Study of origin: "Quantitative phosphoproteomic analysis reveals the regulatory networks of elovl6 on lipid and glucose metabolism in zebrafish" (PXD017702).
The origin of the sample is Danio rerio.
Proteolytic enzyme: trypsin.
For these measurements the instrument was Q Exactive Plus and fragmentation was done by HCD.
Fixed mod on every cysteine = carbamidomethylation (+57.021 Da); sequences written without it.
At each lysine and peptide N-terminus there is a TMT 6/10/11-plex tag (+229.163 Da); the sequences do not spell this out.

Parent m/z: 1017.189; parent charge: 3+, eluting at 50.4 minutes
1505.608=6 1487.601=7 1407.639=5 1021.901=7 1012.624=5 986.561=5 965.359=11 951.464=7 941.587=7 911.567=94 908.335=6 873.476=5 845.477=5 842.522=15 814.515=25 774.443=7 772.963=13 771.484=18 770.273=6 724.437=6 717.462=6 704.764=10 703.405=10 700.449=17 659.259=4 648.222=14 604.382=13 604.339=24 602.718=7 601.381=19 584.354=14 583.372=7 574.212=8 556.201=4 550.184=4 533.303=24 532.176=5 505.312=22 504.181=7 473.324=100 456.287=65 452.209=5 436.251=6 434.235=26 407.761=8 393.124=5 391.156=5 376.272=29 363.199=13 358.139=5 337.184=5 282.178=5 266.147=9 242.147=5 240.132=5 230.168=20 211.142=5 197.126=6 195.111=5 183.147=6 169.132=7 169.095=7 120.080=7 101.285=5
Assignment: RSPSHEEYCIM[Oxidation]FENLPPLVEK
ID confidence: 90%
Mods: oxidation on M11
Formula: C130[13C]8H215N31[15N]2O40S2
Explained intensity: 35%
Cleavages seen: 6 of 20
From protein: RNA binding motif protein 12B (rbm12bb, E7F6E2)
Location: 268-288
Protein's organism: Danio rerio
Specificity: one end was not made by the enzyme
Order not fixed by the main ion series: R1-L15
Ions assigned:
1505.608=6[none] 1487.601=7[none] 1407.639=5[none] 1021.901=7[none] 1012.624=5[none] 986.561=5[none] 965.359=11[none] 951.464=7[none] 941.587=7[none] 911.567=94[y6] 908.335=6[none] 873.476=5[none] 845.477=5[none] 842.522=15[none] 814.515=25[y5] 774.443=7[none] 772.963=13[none] 771.484=18[none] 770.273=6[none] 724.437=6[none] 717.462=6[y4] 704.764=10[none] 703.405=10[none] 700.449=17[none] 659.259=4[none] 648.222=14[none] 604.382=13[y3] 604.339=24[none] 602.718=7[none] 601.381=19[none] 584.354=14[none] 583.372=7[none] 574.212=8[none] 556.201=4[none] 550.184=4[none] 533.303=24[none] 532.176=5[none] 505.312=22[y2] 504.181=7[none] 473.324=100[none] 456.287=65[y6^2+] 452.209=5[none] 436.251=6[none] 434.235=26[none] 407.761=8[y5^2+] 393.124=5[none] 391.156=5[internal FEN] 376.272=29[y1] 363.199=13[none] 358.139=5[none] 337.184=5[none] 282.178=5[none] 266.147=9[none] 242.147=5[none] 240.132=5[none] 230.168=20[tag ion] 211.142=5[none] 197.126=6[none] 195.111=5[none] 183.147=6[none] 169.132=7[none] 169.095=7[none] 120.080=7[imm. F] 101.285=5[none]